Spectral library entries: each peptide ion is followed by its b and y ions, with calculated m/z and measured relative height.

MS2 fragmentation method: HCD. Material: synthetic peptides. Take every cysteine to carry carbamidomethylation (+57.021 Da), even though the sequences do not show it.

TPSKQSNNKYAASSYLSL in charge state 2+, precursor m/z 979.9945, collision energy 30
132.102 11 y1
199.108 42 b2
219.134 48 y2
286.140 17 b3
332.218 21 y3
414.235 38 b4
542.293 31 b5
645.826 31 b12²⁺
689.341 29 b13²⁺
732.857 57 b14²⁺
814.389 81 b15²⁺
857.411 63 b8
870.931 100 b16²⁺
914.447 63 b17²⁺
985.506 26 b9
1148.569 25 b10
1219.607 43 b11
1290.644 39 b12
1377.676 15 b13
1464.708 19 b14

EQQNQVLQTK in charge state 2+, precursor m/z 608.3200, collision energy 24
147.113 21 y1
248.160 71 y2
258.108 26 b2
376.219 69 y3
386.167 6 b3
479.769 30 y8²⁺
489.303 100 y4
543.799 8 y9²⁺
588.372 58 y5
628.269 5 b5
716.430 32 y6
727.337 10 b6
830.473 66 y7
840.421 8 b7
958.532 67 y8
968.480 10 b8
1069.527 6 b9

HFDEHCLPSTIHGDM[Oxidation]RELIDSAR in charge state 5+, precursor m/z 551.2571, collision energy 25
175.119 12 y1
333.188 21 y3
333.635 31 b5²⁺
400.162 50 b3
413.650 55 b6²⁺
470.193 46 b7²⁺
472.561 15 y12³⁺
492.223 30 b12³⁺
510.256 27 y13³⁺
529.204 17 b4
549.572 54 b14³⁺
553.785 71 y9²⁺
561.299 15 y5
572.949 18 y15³⁺
605.300 100 y16³⁺
612.759 13 b10²⁺
639.809 53 y11²⁺
642.995 18 y17³⁺
696.338 37 y18³⁺
708.338 57 y12²⁺
907.447 29 y16²⁺

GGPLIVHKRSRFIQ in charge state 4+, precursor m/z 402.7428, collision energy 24
115.050 13 b2
147.076 2 y1
212.103 1 b3
268.169 1 b8³⁺
325.187 1 b4
357.877 1 y8³⁺
390.900 1 y9³⁺
403.735 1 y6²⁺
428.595 5 y10³⁺
438.271 1 b5
466.289 21 y11³⁺
467.783 3 y7²⁺
487.965 1 b13³⁺
498.640 100 y12³⁺
517.647 4 y13³⁺
536.312 5 y8²⁺
585.846 13 y9²⁺
642.388 28 y10²⁺
698.930 13 y11²⁺

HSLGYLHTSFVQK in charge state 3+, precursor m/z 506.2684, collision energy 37
147.113 67 y1
225.098 100 b2
275.171 31 y2
338.182 11 b3
374.240 17 y3
395.204 21 b4
404.709 50 b7²⁺
423.727 20 y7²⁺
455.233 50 b8²⁺
498.749 40 b9²⁺
521.308 10 y4
558.267 80 b5
572.283 37 b10²⁺
590.311 7 y10²⁺
608.340 22 y5
671.351 95 b6
709.388 51 y6
808.410 9 b7
846.447 24 y7

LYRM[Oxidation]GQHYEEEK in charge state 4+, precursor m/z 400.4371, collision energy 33
147.113 100 y1
217.132 3 b3²⁺
276.155 82 y2
277.155 15 b2
405.198 31 y3
417.685 38 y6²⁺
433.256 5 b3
441.531 14 y10³⁺
441.864 9 b10³⁺
451.719 11 b7²⁺
495.886 74 y11³⁺
510.225 23 y8²⁺
534.241 63 y4
583.743 6 y9²⁺
662.293 6 b10²⁺
697.304 98 y5
765.371 12 b6
834.363 15 y6
902.430 4 b7

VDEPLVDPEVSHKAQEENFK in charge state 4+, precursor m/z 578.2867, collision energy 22
147.113 1 y1
215.103 25 b2
294.181 1 y2
344.145 17 b3
433.206 1 y7²⁺
439.558 1 y11³⁺
441.198 1 b4
497.254 1 y8²⁺
514.923 18 y13³⁺
553.265 12 y14³⁺
554.282 6 b5
565.783 1 y9²⁺
586.288 7 y15³⁺
609.299 4 y10²⁺
623.983 8 y16³⁺
653.350 2 b6
656.334 100 y17³⁺
658.833 3 y11²⁺
666.309 1 y5
699.348 8 y18³⁺
723.355 1 y12²⁺
723.367 1 b13²⁺
737.690 7 y19³⁺
768.377 3 b7
771.881 13 y13²⁺
829.394 10 y14²⁺
878.929 5 y15²⁺
935.471 2 y16²⁺
983.997 3 y17²⁺
994.473 1 b9

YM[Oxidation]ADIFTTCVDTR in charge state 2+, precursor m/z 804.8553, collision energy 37
175.119 15 y1
276.167 100 y2
311.106 34 b2
382.143 7 b3
391.194 4 y3
497.170 13 b4
650.293 9 y5
751.340 13 y6
852.388 30 y7
999.456 49 y8
1112.541 22 y9
1227.567 15 y10
1298.604 31 y11

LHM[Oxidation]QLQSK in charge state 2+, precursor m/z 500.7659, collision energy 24
147.113 8 y1
234.145 12 y2
251.150 69 b2
362.203 3 y3
398.186 9 b3
444.224 100 y7²⁺
475.287 4 y4
603.346 15 y5
639.328 9 b5
750.381 74 y6
767.387 11 b6
854.419 4 b7

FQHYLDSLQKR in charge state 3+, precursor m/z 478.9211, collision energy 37
175.119 65 y1
216.140 2 y3²⁺
272.682 10 y4²⁺
276.134 11 b2
288.632 1 b4²⁺
303.214 37 y2
316.198 30 y5²⁺
373.711 7 y6²⁺
402.687 3 b6²⁺
413.193 44 b3
430.253 9 y7²⁺
431.272 100 y3
446.203 1 b7²⁺
511.785 9 y8²⁺
544.357 25 y4
576.257 11 b4
580.315 17 y9²⁺
631.389 62 y5
689.341 3 b5
746.416 53 y6
804.367 4 b6
859.500 44 y7
891.400 3 b7
1022.563 34 y8

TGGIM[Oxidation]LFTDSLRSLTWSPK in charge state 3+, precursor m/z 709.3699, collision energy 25
147.113 7 y1
159.076 8 b2
216.098 10 b3
244.166 6 y2
329.182 11 b4
476.217 6 b5
589.301 5 b6
645.346 7 y11²⁺
695.870 19 y12²⁺
769.404 40 y13²⁺
825.946 42 y14²⁺
899.464 100 y15²⁺
941.972 4 b17²⁺
956.006 19 y16²⁺
984.517 12 y17²⁺
1013.027 8 y18²⁺

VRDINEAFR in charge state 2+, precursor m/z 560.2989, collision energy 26
175.119 84 y1
256.177 36 b2
322.187 11 y2
364.190 5 b6²⁺
371.204 41 b3
393.224 74 y3
399.709 4 b7²⁺
510.765 16 y8²⁺
522.267 6 y4
598.331 16 b5
636.310 31 y5
727.373 79 b6
749.394 55 y6
798.410 75 b7
864.421 100 y7
945.479 71 b8

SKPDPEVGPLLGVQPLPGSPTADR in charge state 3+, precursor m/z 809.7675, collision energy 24
157.097 5 b3²⁺
175.119 3 y1
181.095 1 y3²⁺
216.134 12 b2
280.145 1 y5²⁺
290.146 1 y2
313.187 1 b3
323.661 1 y6²⁺
361.183 1 y3
400.698 62 y8²⁺
405.703 1 b8²⁺
428.214 5 b4
454.230 2 b9²⁺
457.241 3 y9²⁺
462.231 1 y4
505.767 37 y10²⁺
510.772 3 b10²⁺
525.267 1 b5
559.283 9 y5
567.314 7 b11²⁺
569.796 16 y11²⁺
595.824 23 b12²⁺
619.330 1 y12²⁺
645.359 18 b13²⁺
646.315 2 y6
647.841 1 y13²⁺
654.309 2 b6
703.337 5 y7
704.383 2 y14²⁺
709.388 36 b14²⁺
753.378 9 b7
757.914 9 b15²⁺
800.390 100 y8
814.456 13 b16²⁺
837.962 2 y17²⁺
862.983 1 b17²⁺
887.497 1 y18²⁺
891.493 1 b18²⁺
907.452 1 b9
913.474 5 y9
935.009 1 b19²⁺
1000.544 1 y20²⁺
1010.527 93 y10
1020.536 8 b10
1058.058 1 y21²⁺
1106.584 1 y22²⁺
1133.620 9 b11
1138.585 9 y11
1190.642 12 b12
1237.654 1 y12
1289.710 15 b13
1294.675 3 y13
1407.759 1 y14
1417.769 17 b14
1627.905 3 b16